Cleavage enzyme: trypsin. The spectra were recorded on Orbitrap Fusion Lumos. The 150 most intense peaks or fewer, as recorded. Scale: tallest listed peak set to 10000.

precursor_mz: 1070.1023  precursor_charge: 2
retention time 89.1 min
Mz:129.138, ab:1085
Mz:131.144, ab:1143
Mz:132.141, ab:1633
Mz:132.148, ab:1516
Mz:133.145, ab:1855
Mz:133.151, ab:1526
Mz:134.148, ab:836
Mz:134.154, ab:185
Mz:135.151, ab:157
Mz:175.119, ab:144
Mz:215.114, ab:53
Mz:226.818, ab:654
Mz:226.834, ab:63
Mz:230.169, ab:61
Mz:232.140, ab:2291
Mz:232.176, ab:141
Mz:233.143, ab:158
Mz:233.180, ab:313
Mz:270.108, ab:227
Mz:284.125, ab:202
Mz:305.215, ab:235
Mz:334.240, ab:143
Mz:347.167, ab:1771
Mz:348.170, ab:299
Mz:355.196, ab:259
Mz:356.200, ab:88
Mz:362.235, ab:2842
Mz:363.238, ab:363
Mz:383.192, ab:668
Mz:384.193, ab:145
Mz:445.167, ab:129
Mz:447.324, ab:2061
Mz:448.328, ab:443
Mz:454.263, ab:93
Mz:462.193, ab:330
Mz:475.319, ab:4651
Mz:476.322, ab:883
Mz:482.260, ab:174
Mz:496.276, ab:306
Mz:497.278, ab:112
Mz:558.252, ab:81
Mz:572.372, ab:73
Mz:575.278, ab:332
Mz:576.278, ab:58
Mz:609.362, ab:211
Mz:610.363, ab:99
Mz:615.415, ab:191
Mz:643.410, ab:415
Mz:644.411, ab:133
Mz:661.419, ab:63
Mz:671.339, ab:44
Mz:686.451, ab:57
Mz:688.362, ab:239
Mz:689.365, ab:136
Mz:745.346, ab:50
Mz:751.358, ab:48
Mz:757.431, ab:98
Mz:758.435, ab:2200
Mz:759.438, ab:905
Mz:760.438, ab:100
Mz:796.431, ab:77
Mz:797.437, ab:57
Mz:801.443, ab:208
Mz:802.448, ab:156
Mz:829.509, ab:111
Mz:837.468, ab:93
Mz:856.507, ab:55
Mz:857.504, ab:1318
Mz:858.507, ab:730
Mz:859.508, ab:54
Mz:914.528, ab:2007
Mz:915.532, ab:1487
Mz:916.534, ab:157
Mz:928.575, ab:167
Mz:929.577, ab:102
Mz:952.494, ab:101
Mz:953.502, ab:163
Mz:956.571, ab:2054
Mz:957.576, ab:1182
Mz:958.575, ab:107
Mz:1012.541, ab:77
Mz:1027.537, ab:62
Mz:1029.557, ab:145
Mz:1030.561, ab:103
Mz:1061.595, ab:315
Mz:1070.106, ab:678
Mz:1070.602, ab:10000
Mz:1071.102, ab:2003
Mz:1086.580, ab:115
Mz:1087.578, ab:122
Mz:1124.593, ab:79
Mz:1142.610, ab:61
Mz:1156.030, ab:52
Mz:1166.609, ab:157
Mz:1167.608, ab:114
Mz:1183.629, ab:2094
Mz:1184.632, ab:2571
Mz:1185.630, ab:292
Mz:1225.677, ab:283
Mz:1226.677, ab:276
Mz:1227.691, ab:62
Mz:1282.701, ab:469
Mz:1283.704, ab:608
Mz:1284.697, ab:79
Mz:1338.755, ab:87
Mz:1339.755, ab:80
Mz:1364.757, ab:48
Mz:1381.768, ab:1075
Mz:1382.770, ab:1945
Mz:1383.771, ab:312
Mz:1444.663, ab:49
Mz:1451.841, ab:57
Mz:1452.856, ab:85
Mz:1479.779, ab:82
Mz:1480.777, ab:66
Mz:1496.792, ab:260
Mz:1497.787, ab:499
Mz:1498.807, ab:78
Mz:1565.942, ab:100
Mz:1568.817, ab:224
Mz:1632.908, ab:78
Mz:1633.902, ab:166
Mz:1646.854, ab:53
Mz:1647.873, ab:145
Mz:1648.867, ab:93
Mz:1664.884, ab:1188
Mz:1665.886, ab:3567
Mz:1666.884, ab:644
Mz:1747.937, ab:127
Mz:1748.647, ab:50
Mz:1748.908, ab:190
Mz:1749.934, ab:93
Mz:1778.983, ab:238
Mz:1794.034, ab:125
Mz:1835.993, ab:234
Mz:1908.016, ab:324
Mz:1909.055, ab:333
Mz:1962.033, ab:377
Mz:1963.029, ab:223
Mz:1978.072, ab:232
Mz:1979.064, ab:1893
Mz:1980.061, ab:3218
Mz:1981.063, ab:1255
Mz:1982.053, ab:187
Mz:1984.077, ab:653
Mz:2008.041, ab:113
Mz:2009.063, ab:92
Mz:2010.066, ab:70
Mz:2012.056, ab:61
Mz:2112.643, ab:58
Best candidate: [+304.2071]-GLPADVVPGDILLLDDGR
How sure: 99%
Mods: a TMTpro tag on the N-terminus; Precursor error: -0.3 ppm
Peak identities:
129.14 reporter ion
131.14 reporter ion
132.14 reporter ion
132.15 reporter ion
133.15 reporter ion
133.15 reporter ion
134.15 reporter ion
134.15 reporter ion
135.15 reporter ion
175.12 y1
215.11 y2-NH3
232.14 y2
233.14 y2 isotope
270.11 int. PGD
284.13 int. PAD
305.22 cleaved tag
334.24 a1
347.17 y3
348.17 y3 isotope
362.24 b1
363.24 b1 isotope
383.19 int. PADV
384.19 int. PADV isotope
445.17 y4-NH3
447.32 a2
448.33 a2 isotope
462.19 y4
475.32 b2
476.32 b2 isotope
482.26 int. PADVV
496.28 int. PGDIL
497.28 int. PGDIL isotope
558.25 y5-NH3
572.37 b3
575.28 y5
576.28 y5 isotope
609.36 int. PGDILL
610.36 int. PGDILL isotope
615.42 a4
643.41 b4
644.41 b4 isotope
671.34 y6-NH3
688.36 y6
689.37 y6 isotope
758.44 b5
759.44 b5 isotope
760.44 b5 2nd isotope
801.44 y7
802.45 y7 isotope
829.51 a6
857.50 b6
858.51 b6 isotope
859.51 b6 2nd isotope
914.53 y8
915.53 y8 isotope
916.53 y8 2nd isotope
928.58 a7
929.58 a7 isotope
956.57 b7
957.58 b7 isotope
958.58 b7 2nd isotope
1029.56 y9
1030.56 y9 isotope
1061.60 prec-NH3++
1070.11 prec++
1086.58 y10
1087.58 y10 isotope
1166.61 y11-NH3
1167.61 y11-NH3 isotope
1183.63 y11
1184.63 y11 isotope
1185.63 y11 2nd isotope
1225.68 b10
1226.68 b10 isotope
1282.70 y12
1283.70 y12 isotope
1284.70 y12 2nd isotope
1338.76 b11
1339.76 b11 isotope
1381.77 y13
1451.84 b12
1452.86 b12 isotope
1479.78 y14-NH3
1480.78 y14-NH3 isotope
1496.79 y14
1664.88 y16